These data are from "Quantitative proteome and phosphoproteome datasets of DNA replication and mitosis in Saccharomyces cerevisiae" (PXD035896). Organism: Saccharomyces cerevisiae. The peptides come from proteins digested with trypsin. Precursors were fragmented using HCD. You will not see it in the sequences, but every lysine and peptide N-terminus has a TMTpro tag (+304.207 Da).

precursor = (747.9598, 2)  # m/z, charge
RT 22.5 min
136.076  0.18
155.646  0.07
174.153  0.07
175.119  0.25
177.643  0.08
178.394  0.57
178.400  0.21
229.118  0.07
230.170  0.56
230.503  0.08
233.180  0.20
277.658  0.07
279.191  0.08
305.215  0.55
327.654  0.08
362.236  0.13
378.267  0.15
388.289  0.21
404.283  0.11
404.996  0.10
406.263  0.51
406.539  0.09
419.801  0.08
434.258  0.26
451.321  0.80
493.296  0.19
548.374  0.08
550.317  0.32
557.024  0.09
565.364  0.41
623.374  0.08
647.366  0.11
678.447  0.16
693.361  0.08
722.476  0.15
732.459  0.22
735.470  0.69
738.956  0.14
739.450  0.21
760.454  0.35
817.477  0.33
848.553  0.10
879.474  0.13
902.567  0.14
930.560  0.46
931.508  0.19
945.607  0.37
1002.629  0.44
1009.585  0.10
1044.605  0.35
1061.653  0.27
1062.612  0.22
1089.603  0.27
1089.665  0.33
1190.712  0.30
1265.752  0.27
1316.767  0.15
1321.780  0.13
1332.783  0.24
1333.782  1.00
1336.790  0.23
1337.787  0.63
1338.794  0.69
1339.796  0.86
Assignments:
305.215	cleaved tag
378.267	a1
406.263	b1
451.321	y1
493.296	b2
550.317	b3
565.364	y2
647.366	b4
678.447	y3
732.459	a5
735.470	y4
738.956	parent-H2O 2+
739.450	parent-NH3 2+
760.454	b5
817.477	b6
848.553	y5
902.567	a7
930.560	b7
945.607	y6
1002.629	y7
1044.605	b8
1089.665	y8
Plausible peptides:
#1 TSGPLGLNK (confidence 0.99)
Modified residues: only the fixed ones
Elemental formula: C54[13C]14H117N13[15N]4O19
Mass error: -0.8 ppm
Intensity explained: 43%
Protein: Cytochrome B pre-mRNA-processing protein 6 (CBP6, P07253)
Residues: 73-81
Observed mass: 1493.905 Da
Order not shown by the fragments: none